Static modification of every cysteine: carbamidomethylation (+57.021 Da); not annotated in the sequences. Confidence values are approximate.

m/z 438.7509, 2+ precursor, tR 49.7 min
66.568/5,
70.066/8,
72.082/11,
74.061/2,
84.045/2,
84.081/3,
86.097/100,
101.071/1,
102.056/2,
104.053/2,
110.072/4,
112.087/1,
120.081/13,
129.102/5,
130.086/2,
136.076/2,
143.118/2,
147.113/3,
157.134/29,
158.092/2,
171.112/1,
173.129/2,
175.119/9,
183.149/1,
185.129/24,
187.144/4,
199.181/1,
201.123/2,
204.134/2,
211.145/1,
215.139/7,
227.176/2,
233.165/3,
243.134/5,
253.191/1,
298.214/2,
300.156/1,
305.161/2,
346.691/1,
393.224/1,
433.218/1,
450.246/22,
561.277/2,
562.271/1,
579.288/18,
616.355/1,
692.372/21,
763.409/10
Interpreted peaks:
imm. E-H2O	84.045
imm. L/I	86.097
imm. E	102.056
imm. R-NH3	112.087
imm. F	120.081
a_2	157.134
y_1-NH3	158.092
y_1	175.119
b_2	185.129
internal LE-CO	215.139
internal LE	243.134
b_3	298.214
internal LEG	300.156
y_2-NH3	305.161
y_6 2+	346.691
y_3	393.224
y_4-NH3	433.218
y_4	450.246
y_5-H2O	561.277
y_5	579.288
y_6	692.372
y_7	763.409
Best candidate: LALEGAFR, 0.99
Modifications: none; Chemical formula: C40H65N11O11; Precursor error: +0.8 ppm; Cleavages seen: 6 of 7; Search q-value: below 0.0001

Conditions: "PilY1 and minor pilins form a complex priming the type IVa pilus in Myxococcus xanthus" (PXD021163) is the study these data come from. Sample source (organism): Myxococcus xanthus DK 1622. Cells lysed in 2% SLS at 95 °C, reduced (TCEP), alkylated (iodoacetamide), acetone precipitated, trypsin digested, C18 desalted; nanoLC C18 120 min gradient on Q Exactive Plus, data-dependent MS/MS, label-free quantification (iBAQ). Peptides were generated by digestion with trypsin.